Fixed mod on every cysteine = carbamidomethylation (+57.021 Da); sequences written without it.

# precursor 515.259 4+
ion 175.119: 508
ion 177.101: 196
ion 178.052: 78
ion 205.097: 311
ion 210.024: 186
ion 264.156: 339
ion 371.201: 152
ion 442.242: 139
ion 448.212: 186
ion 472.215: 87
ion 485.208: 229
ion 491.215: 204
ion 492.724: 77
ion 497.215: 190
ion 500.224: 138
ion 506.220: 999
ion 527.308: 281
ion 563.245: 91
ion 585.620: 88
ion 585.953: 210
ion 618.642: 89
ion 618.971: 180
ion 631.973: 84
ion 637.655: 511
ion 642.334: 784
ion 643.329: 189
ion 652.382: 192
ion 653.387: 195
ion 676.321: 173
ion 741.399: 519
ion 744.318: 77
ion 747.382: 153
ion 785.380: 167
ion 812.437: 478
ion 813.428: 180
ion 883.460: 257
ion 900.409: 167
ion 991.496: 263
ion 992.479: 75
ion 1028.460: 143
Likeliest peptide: FGVSRQEQDQAAVDSHRK
Assignment confidence: strong, 90%
Calculated mass: 2057.0039 Da | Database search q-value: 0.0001 | Protein: 3-ketoacyl-CoA thiolase 2, peroxisomal (PED1, Q56WD9) | Order not shown by the fragments: S4-Q10, S15-K18
Explained peaks: a2 at 177.101, b2 at 205.097, y4²⁺ at 264.156, y6²⁺ at 371.201, y8²⁺ at 442.242, y4 at 527.308, y15³⁺ at 585.620, y16³⁺ at 618.642, y16³⁺ iso1 at 618.971, y17³⁺ at 637.655, y5 at 642.334, y6 at 741.399, y7 at 812.437, y8 at 883.460

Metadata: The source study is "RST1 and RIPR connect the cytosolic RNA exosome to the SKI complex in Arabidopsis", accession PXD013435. The sample originates from Arabidopsis thaliana. Recorded for this sample: strain: Col-0; material: flower buds. The digest was prepared with trypsin. Data acquired on Q Exactive.